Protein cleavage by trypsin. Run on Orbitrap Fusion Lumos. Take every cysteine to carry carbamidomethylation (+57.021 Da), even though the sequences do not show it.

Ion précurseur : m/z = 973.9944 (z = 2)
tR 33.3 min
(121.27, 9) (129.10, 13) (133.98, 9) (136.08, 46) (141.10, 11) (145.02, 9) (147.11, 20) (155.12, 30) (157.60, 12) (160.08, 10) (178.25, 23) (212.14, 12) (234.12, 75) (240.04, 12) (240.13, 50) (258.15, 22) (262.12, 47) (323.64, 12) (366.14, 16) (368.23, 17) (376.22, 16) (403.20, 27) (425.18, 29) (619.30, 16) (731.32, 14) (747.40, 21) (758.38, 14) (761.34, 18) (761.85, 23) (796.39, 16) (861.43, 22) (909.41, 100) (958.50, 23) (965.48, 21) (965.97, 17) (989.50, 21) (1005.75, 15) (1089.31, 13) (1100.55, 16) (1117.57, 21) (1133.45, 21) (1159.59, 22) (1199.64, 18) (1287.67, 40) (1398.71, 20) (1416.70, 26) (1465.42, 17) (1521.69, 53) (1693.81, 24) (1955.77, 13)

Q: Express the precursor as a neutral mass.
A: First m/z − 1.00728, then × 2: 1945.974 Da.

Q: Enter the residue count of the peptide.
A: Number of residues: 16.

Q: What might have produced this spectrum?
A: [Delta:H(2)C(2)]-KVNYEQGIQLENETQK - 85%

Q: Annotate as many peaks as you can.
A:
- 129.10: y1-H2O
- 136.08: imm Y
- 147.11: y1
- 155.12: b1
- 258.15: y2-NH3
- 368.23: b3
- 376.22: y3
- 619.30: y5
- 731.32: y6-NH3
- 861.43: y7
- 958.50: b8
- 965.48: parent-NH3²⁺
- 989.50: y8
- 1159.59: y10
- 1199.64: b10
- 1287.67: y11
- 1416.70: y12
- 1693.81: y14

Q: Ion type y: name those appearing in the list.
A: y1, y3, y5, y7, y8, y10, y11, y12 and y14.

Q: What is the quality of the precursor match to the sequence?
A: The m/z should be 973.9945 in theory, so the error is -0.1 ppm.

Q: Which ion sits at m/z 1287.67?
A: m/z 1287.67 corresponds to y11, i.e. the last 11 residues (QGIQLENETQK), charge 1+.

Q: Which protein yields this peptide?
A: Uncharacterized protein (CLI71_10695, A0A246ESV2), residues 68 to 83; the same sequence is also encoded elsewhere (other genes: 6).